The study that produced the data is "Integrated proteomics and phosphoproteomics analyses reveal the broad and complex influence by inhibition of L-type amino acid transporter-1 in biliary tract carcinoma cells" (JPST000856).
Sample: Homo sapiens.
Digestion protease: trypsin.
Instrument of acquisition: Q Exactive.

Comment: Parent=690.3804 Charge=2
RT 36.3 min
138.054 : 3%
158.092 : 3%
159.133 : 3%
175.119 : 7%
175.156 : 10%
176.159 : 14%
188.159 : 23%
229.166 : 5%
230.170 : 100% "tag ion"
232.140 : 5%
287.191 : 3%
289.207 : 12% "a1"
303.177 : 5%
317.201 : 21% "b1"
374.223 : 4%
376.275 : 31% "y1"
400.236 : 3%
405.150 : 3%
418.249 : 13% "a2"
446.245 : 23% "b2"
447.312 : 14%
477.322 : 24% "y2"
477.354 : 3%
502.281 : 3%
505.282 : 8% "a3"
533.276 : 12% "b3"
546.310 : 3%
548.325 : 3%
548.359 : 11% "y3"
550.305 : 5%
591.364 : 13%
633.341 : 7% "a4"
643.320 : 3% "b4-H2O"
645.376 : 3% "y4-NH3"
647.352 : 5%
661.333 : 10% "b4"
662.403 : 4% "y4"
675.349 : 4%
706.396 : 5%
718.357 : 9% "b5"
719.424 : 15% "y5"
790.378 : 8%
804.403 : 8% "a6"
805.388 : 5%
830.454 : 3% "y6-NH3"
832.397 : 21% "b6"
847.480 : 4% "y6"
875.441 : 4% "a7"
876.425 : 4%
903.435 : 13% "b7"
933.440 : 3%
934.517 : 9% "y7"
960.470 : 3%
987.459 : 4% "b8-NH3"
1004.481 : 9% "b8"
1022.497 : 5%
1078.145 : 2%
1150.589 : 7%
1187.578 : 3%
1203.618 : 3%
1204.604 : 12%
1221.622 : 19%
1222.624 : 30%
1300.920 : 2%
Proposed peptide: (tmt)-SESQGNATK(tmt)
Match confidence: near certain
Other possibilities: none
PTMs: a TMT 6/10/11-plex tag on the N-terminus and a TMT 6/10/11-plex tag on K9; Monoisotopic mass: 1378.7458 Da; Protein's organism: Homo sapiens